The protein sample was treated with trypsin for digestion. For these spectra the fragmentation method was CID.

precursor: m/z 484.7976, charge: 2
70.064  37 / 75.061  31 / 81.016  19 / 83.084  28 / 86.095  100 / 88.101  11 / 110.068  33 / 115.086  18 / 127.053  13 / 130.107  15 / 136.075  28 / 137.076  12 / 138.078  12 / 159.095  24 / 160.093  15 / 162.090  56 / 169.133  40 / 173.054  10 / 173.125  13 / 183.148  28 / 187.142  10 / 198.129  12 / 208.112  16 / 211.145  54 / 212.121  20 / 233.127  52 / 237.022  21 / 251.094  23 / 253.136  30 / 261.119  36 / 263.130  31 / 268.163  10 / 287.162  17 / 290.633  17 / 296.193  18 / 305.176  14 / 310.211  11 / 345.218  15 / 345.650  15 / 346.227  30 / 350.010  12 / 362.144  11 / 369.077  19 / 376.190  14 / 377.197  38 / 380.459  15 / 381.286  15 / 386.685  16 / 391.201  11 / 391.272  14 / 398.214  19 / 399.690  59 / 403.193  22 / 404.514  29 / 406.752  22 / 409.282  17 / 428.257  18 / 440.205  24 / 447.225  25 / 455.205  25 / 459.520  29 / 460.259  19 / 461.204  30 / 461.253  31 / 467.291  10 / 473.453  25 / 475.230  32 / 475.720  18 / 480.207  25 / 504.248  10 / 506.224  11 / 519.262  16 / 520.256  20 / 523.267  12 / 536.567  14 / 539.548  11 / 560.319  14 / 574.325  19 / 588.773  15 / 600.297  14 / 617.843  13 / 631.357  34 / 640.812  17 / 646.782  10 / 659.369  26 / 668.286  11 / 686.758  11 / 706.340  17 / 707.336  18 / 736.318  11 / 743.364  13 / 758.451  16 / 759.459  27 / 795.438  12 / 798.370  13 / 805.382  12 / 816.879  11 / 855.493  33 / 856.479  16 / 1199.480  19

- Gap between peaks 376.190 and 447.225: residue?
  Here the gap is 71.035, a match for alanine (A) with its residue mass of 71.037.

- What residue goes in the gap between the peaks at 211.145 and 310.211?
  The residue mass of valine (V) is 99.068, which matches the gap of 99.066.

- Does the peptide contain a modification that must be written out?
  No reportable modification.

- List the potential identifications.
    LPVVIAGGSR	almost certain

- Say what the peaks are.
  y4: 376.190
y5: 447.225
y6: 560.319
y8: 758.451
y9: 855.493
y9^2: 428.257
b2: 211.145
b3: 310.211
b4: 409.282
b4-H2O: 391.272
a2: 183.148
a4: 381.286
immonium P: 70.064
immonium L/I: 86.095

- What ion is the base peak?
  The signal at m/z 86.095 corresponds to immonium L/I, namely the immonium ion of leucine or isoleucine.

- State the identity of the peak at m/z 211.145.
  The peak at m/z 211.145 is b2: the first 2 residues (LP), charge 1+.

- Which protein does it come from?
  2-amino-3,7-dideoxy-D-threo-hept-6-ulosonate synthase (fbaB, I3R2L2), residues 194 to 203.

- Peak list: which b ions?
  b2, b3 and b4.